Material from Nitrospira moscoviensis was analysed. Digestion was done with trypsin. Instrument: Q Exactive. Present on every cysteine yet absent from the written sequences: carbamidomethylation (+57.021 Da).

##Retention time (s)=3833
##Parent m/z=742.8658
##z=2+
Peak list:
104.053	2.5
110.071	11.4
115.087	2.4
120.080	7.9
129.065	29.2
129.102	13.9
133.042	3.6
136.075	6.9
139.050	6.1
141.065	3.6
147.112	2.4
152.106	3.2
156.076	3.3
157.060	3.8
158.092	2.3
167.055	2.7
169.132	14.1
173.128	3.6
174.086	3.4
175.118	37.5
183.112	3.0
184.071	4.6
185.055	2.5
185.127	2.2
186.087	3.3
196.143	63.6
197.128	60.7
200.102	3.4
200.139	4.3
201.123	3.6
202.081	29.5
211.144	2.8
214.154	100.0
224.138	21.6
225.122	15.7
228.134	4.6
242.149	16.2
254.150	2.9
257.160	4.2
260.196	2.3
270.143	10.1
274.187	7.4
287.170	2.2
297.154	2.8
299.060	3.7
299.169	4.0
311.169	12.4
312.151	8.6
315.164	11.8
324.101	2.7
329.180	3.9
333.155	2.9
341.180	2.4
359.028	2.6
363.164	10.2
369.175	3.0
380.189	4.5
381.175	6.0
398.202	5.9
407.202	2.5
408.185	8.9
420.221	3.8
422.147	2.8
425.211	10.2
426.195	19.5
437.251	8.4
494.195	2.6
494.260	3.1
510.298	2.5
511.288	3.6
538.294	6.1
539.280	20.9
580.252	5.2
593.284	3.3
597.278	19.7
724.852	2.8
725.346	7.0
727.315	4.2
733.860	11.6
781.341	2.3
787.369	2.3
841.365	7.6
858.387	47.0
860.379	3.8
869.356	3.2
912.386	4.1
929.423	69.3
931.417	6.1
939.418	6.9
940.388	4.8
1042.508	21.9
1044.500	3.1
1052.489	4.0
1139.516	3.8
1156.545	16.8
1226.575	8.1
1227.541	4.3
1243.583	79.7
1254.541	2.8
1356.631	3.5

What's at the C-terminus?
R, that is, arginine.

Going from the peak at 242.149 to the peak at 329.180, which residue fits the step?
The separation is 87.031, consistent with serine (S) at residue mass 87.032.

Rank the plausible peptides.
QISNLANFCYVR
Estimated confidence: 0.99

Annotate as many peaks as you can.
120.080 (F immonium), 133.042 (C(cam) immonium), 136.075 (Y immonium), 158.092 (y1-NH3), 173.128 (int(IS-CO)), 174.086 (int(SN-CO)), 175.118 (y1), 183.112 (int(IS-H2O)), 184.071 (int(SN-H2O)), 185.127 (int(LA)), 186.087 (int(AN)), 200.139 (int(NL-CO)), 201.123 (int(IS)), 202.081 (int(SN)), 214.154 (a2), 224.138 (b2-H2O), 225.122 (b2-NH3), 228.134 (int(NL)), 242.149 (b2), 257.160 (y2-NH3), 274.187 (y2), 297.154 (int(ISN-H2O)), 299.169 (int(NLA)), 311.169 (b3-H2O), 312.151 (b3-NH3), 315.164 (int(ISN)), 324.101 (int(CY)), 329.180 (b3), 333.155 (int(ANF)), 420.221 (y3-NH3), 422.147 (int(NFC)), 425.211 (b4-H2O), 426.195 (b4-NH3), 437.251 (y3), 538.294 (b5-H2O), 539.280 (b5-NH3), 580.252 (y4-NH3), 597.278 (y4), 727.315 (y5-NH3), 733.860 (precursor-H2O++), 841.365 (y6-NH3), 858.387 (y6), 929.423 (y7), 1042.508 (y8), 1139.516 (y9-NH3), 1156.545 (y9), 1243.583 (y10)